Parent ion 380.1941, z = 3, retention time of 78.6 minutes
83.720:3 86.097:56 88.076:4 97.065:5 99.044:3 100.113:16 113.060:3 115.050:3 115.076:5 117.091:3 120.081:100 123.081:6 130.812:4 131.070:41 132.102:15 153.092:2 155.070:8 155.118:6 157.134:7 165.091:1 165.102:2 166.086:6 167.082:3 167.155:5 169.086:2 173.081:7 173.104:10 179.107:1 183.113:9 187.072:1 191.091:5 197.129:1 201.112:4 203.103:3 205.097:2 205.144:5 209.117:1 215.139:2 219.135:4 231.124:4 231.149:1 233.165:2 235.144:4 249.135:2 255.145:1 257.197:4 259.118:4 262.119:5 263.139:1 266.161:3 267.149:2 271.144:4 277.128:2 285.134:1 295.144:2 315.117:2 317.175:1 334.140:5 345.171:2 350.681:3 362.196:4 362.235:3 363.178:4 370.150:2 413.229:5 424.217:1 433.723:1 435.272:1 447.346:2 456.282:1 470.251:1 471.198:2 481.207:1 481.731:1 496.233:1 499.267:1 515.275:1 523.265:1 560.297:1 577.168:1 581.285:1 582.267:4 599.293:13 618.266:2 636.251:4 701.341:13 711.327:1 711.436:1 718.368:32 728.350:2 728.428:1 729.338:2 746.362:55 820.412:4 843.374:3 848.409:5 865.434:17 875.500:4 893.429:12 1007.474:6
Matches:
- KHFGEFFNL - 99%
Mods: none | Chemical formula: C56H75N13O13 | Calculated mass: 1137.5607 Da | Mass error: -0.2 ppm | Explained intensity: 55% | Backbone bonds with an ion: 7 of 8 | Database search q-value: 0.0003 | Source protein: Interferon-induced GTP-binding protein Mx2 (MX2, P20592) | Protein positions: 537-545 | Measured neutral mass: 1137.560 Da | Residues whose order the peaks leave open: K1-H2
Explained peaks: y1 +L 132.102, b2 +KH 266.161, b3 +F 413.229, b4 +G 470.251, b5 +E 599.293, b6 +F 746.362, b7 +F 893.429, b8 +N 1007.474, b2-NH3 249.135, b5-H2O 581.285, b5-NH3 582.267, b6-H2O 728.350, b6-NH3 729.338, a6 718.368, a7 865.434, int. GE 187.072, int. FG 205.097, int. FN 262.119, int. FF-CO 267.149, int. HF 285.134, int. FF 295.144, int. FGE 334.140, int. HFGE 471.198, int. FGEF 481.207, imm(L/I) 86.097, imm(F) 120.081

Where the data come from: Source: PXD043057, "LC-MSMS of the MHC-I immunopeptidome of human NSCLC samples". Sample species: Homo sapiens. Enzyme field: none; sample not digested. Measurements were performed with orbitrap as the instrument.